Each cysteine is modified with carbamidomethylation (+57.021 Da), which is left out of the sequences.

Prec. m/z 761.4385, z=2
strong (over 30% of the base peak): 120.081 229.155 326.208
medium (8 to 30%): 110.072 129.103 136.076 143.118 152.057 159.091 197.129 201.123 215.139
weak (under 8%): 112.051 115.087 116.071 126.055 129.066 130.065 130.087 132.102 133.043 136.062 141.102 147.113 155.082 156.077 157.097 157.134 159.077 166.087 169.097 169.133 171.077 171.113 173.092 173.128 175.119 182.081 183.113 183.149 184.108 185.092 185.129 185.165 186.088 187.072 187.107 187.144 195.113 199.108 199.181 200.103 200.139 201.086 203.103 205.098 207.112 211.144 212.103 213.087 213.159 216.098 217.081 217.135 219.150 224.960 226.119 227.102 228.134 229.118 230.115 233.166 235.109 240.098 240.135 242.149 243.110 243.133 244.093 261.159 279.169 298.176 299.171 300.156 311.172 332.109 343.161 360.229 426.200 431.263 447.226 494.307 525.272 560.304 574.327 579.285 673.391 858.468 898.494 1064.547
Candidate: LFVEALGQIGPAPPL
Confidence in the match: high
Molecular formula: C73H116N16O19
Calculated mass: 1520.8603 Da
Intensity explained: 42%
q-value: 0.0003
Source protein: Multifunctional protein CAD (Cad, B2RQC6)
Position in protein: 1435-1449
Precursor neutral mass: 1520.862 Da
Peptide ends: one end was not made by the enzyme
Identified fragments:
132.102 → y1
229.155 → y2
326.208 → y3
261.159 → b2
360.229 → b3
560.304 → b5
673.391 → b6
858.468 → b8
211.144 → y2-H2O
233.166 → a2
226.119 → internal-GPA
242.149 → internal-ALG
299.171 → internal-LGQ
300.156 → internal-VEA
447.226 → internal-FVEA
120.081 → Imm-F

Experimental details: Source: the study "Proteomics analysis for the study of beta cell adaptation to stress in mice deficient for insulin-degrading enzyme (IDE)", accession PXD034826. The sample analysed here came from Mus musculus. Sample conditions: strain: NOD; material: pancreatic islets. Enzyme used for proteolysis: trypsin. Instrument used: timsTOF. Where isotope peaks gave a fragment's charge, it was converted to its singly charged m/z.